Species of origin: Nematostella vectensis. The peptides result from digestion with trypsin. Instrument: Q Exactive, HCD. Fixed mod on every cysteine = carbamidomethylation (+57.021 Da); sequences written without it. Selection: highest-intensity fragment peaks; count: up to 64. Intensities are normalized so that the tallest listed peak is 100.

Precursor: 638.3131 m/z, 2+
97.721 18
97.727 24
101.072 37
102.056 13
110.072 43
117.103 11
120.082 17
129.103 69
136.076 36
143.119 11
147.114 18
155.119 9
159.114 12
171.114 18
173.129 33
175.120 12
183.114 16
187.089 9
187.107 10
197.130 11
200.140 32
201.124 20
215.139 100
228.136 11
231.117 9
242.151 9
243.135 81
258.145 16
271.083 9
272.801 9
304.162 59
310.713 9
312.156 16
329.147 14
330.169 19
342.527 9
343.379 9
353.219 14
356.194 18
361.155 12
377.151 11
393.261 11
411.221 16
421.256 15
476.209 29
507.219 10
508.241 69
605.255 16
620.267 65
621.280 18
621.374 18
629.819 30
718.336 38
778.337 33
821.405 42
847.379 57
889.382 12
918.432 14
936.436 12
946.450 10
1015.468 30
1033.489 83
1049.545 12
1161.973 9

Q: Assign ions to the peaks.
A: Imm-E (102.06) | internal SV-CO (159.11) | y1 (175.12) | internal SV (187.11) | a2 (215.14) | b2 (243.14) | y2 (304.16) | b3-H2O (312.16) | b3 (330.17) | b4-H2O (411.22) | y4 (476.21) | y9-H2O²⁺ (508.24) | y5 (605.26) | y6 (718.34) | y7 (847.38) | y8 (946.45) | y9-H2O (1015.47) | y9 (1033.49)

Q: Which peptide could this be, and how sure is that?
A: LESVELEGDER (confident)

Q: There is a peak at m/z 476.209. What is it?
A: For m/z 476.209, the assignment is y4: the last 4 residues (GDER), charge 1+.

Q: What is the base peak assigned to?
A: The identity of the m/z 215.139 peak is a2: the first 2 residues (LE), charge 1+, minus CO.

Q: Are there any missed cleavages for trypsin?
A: No missed sites.